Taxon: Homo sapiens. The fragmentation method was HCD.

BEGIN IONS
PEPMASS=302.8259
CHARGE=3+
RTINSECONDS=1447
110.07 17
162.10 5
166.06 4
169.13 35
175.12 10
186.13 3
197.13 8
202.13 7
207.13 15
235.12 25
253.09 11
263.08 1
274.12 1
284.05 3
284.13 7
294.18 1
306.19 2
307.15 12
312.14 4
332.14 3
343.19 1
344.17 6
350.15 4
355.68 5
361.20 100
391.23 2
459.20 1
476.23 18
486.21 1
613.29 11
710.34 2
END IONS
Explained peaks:
175.12: y(1) +R
361.20: y(2) +W
476.23: y(3) +D
613.29: y(4) +H
307.15: y(4)²⁺
710.34: y(5) +P
355.68: y(5)²⁺
197.13: b(2) +PV
294.18: b(3) +P
343.19: y(2)-H2O
344.17: y(2)-NH3
459.20: y(3)-NH3
169.13: a(2)
207.13: internal PH-CO
235.12: internal PH
253.09: internal HD
350.15: internal PHD
110.07: imm(H)
Ranked matches:
1. PVPHDWR | 0.99
Chemical formula: C42H59N13O10
Calculated mass: 905.4508 Da
Protein: Thioredoxin reductase 2, mitochondrial (TXNRD2, Q9NNW7)
Neutral mass: 905.456 Da